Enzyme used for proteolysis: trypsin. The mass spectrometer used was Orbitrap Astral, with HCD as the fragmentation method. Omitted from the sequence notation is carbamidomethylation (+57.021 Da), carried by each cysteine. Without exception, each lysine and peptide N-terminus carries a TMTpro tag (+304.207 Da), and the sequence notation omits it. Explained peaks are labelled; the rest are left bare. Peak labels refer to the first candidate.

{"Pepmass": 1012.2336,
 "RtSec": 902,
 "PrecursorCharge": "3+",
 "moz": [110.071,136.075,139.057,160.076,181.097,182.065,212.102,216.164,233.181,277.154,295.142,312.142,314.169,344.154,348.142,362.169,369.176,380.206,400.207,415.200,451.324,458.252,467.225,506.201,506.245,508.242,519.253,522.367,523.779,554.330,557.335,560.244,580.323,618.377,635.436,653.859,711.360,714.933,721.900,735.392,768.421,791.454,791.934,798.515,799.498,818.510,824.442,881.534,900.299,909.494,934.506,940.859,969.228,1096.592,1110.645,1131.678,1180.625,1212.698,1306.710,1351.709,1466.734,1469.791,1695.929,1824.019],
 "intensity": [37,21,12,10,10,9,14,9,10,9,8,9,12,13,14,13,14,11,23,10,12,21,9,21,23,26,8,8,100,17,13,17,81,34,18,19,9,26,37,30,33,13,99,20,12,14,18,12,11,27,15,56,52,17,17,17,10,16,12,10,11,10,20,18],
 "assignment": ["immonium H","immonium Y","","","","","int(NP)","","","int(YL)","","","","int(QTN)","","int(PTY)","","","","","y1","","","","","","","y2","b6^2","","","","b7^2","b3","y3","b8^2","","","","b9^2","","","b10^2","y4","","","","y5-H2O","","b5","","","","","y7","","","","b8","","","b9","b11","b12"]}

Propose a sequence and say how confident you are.
LEAYQHLFYLLQTNPTYLAK (confidence 99%)

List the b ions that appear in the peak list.
b3, b5, b6, b7, b8, b9, b10, b11 and b12.

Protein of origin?
Ras GTPase-activating-like protein IQGAP1 (IQGAP1, P46940), residues 969 to 988.

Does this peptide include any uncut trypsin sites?
Missed sites: 0.

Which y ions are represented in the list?
y1, y2, y3, y4 and y7.